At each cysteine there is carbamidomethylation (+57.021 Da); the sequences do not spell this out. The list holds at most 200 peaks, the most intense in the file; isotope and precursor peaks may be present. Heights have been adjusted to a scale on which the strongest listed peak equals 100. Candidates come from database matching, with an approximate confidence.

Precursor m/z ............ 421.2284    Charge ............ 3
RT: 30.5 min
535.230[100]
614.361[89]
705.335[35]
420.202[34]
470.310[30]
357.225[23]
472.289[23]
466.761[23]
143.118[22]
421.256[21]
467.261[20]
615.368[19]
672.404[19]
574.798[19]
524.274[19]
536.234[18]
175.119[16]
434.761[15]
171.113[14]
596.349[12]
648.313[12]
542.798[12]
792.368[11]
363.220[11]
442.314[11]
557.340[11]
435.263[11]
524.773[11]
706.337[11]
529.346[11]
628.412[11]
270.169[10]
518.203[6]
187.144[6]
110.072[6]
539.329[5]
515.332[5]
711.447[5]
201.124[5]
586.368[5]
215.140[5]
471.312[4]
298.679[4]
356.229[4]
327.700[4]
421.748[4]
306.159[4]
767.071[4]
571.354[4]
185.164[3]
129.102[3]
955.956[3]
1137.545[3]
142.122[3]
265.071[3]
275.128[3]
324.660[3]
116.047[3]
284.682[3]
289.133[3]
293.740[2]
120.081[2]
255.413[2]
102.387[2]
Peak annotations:
  143.118 GL-CO internal
  171.113 GL internal
  175.119 y1+
  201.124 IS internal
  270.169 b5-H2O++
  289.133 y2-NH3+
  298.679 b6-H2O++
  306.159 y2+
  324.660 y5++
  357.225 b3+
  442.314 a4+
  470.310 b4+
  471.312 b4+ M+1
  518.203 y4-NH3+
  529.346 a5+
  535.230 y4+
  536.234 y4+ M+1
  539.329 b5-H2O+
  557.340 b5+
  586.368 a6+
  596.349 b6-H2O+
  614.361 b6+
  615.368 b6+ M+1
  648.313 y5+
  705.335 y6+
  706.337 y6+ M+1
  792.368 y7+
Peptide call: RISLSGLDNMR 99%
Modifications: none
Calculated mass: 1260.6609 Da
Bond coverage: 7 of 10
Protein match: GRB2-associated-binding protein 3 (GAB3, Q8WWW8)
Position in protein: 342-352
Protein's organism: Homo sapiens
Measured neutral mass: 1260.663 Da
Residues the ladder does not order: R1-S3, D8-N9

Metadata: Sample from Homo sapiens. The sample: strain: U2OS; material: cells; method: Q Exactive HF; fraction: F6. Digestion: trypsin. Fragmentation technique: HCD.